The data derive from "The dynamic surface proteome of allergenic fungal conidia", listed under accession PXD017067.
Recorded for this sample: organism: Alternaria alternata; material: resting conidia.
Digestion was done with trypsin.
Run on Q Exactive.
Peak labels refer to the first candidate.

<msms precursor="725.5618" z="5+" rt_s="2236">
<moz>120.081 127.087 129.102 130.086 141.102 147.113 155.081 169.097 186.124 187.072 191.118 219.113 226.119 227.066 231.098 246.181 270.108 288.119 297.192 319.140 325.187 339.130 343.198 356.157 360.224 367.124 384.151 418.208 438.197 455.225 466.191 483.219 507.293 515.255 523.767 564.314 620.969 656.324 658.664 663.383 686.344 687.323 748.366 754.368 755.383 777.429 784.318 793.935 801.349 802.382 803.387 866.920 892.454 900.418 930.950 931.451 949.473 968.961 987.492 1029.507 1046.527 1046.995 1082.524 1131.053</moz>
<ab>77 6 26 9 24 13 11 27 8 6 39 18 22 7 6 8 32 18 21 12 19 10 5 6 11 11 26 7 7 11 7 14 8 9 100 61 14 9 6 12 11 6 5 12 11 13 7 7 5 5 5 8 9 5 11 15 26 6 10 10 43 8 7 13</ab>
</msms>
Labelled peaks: 147.113 [y(1) +K], 246.181 [y(2) +V], 360.224 [y(3) +N], 507.293 [y(4) +F], 564.314 [y(5) +G], 663.383 [y(6) +V], 777.429 [y(7) +N], 892.454 [y(8) +D], 949.473 [y(9) +G], 1046.527 [y(10) +P], 523.767 [y(10)^2+], 219.113 [b(2) +FA], 129.102 [y(1)-H2O], 130.086 [y(1)-NH3], 343.198 [y(3)-NH3], 1029.507 [y(10)-NH3], 515.255 [y(10)-NH3^2+], 191.118 [a(2)], 127.087 [int(PG-CO)], 141.102 [int(AP-CO)], 155.081 [int(PG)], 169.097 [int(AP)], 187.072 [int(EG)], 226.119 [int(PAG)], 231.098 [int(TE)], 270.108 [int(PGD)], 288.119 [int(TEG)], 319.140 [int(GFN)], 325.187 [int(PAGV)], 384.151 [int(PGDN)], 418.208 [int(NVGF)], 483.219 [int(PGDNV)], 120.081 [F immonium]
Hits:
1. FAPAGVTTEVKSVEMHHEQLTEGVPGDNVGFNVK [0.90]
Modified residues: none; Theoretical neutral mass: 3622.7726 Da; Precursor mass error: +0.0 ppm; Share of listed intensity explained: 73%; Cleavages seen: 11 of 33; Termini: one end was not made by the enzyme